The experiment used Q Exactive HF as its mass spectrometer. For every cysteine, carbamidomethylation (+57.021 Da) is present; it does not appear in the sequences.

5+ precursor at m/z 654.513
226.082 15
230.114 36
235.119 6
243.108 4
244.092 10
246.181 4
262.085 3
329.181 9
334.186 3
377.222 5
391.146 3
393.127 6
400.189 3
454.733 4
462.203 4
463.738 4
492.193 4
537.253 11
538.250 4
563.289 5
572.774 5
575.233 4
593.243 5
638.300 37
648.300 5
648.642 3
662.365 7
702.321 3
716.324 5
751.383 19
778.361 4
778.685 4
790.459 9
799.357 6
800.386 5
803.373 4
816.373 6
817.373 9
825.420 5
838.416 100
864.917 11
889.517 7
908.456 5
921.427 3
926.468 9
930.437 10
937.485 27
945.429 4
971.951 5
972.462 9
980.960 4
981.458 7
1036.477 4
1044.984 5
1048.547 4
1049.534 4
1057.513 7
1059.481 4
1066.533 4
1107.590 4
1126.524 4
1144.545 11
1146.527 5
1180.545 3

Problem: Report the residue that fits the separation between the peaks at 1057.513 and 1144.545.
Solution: They sit 87.032 apart, and that matches serine (S) (residue mass 87.032).

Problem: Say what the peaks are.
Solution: 246.18 = y2 +VK | 377.22 = y3 +M | 537.25 = y4 +C | 638.30 = y5 +T | 751.38 = y6 +I | 838.42 = y7 +S | 937.49 = y8 +V | 1066.53 = y9 +E | 230.11 = b2 +TQ | 329.18 = b3 +V | 563.29 = b5 +PH | 662.37 = b6 +V | 825.42 = b7 +Y | 926.47 = b8 +T | 463.74 = b8++ | 1057.51 = b9 +M | 1144.55 = b10 +S | 572.77 = b10++ | 800.39 = b14++ | 864.92 = b15++ +E | 930.44 = b16++ +M | 980.96 = b17++ +T | 1044.98 = b18++ +Q | 908.46 = b8-H2O | 454.73 = b8-H2O++ | 1126.52 = b10-H2O | 921.43 = b16-H2O++ | 971.95 = b17-H2O++ | 1036.48 = b18-NH3++ | 226.08 = internal-NE-H2O | 235.12 = internal-PH | 243.11 = internal-QN | 244.09 = internal-NE | 262.09 = internal-TC | 334.19 = internal-VPH | 391.15 = internal-CMV | 393.13 = internal-TCM | 462.20 = internal-SITC | 492.19 = internal-TCMV | 716.32 = internal-PTKEEM | 538.25 = y4 13C | 972.46 = b17-H2O++ 13C | 981.46 = b17++ 13C

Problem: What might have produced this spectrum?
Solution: TQVPHVYTMSPTKEEMTQNEVSITCMVK (99%)

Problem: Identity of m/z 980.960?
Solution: The identity of the m/z 980.960 peak is b17++: the first 17 residues (TQVPHVYTMSPTKEEMT), charge 2+.

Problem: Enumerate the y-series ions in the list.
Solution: y2, y3, y4, y5, y6, y7, y8 and y9.

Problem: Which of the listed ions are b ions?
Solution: b2, b3, b5, b6, b7, b8, b9, b10, b14, b15, b16, b17 and b18.